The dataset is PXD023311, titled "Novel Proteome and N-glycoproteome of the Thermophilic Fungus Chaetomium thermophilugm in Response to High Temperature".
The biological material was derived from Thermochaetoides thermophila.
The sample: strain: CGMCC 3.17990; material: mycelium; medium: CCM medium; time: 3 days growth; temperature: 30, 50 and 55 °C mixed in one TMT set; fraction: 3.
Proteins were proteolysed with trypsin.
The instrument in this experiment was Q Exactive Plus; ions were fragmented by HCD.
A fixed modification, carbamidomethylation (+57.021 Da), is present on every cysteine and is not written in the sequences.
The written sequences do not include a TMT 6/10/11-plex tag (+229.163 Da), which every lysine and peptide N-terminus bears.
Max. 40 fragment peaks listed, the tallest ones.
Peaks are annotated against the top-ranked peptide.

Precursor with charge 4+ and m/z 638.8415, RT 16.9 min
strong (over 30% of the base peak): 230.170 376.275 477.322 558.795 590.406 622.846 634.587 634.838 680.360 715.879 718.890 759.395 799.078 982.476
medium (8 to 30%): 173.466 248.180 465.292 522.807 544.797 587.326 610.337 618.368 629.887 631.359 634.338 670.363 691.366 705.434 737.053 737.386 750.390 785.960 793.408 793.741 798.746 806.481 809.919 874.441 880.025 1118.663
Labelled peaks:
  376.275 y1
  477.322 y2
  590.406 y3
  705.434 y4
  806.481 y5
  465.292 b5++
  522.807 b6++
  587.326 b7++
  622.846 b8++
  750.390 b11-NH3++
  634.338 p-H2O++++
  634.587 p-NH3++++
  230.170 cleaved tag
  634.838 p-NH3++++ M+1
Possible peptides:
* IGKGDDEANASTETDLTK 0.90
Modified residues: only the fixed ones; Chemical formula: C99[13C]12H185N24[15N]3O40; Explained intensity: 42%; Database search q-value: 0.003; Species: Chaetomium thermophilum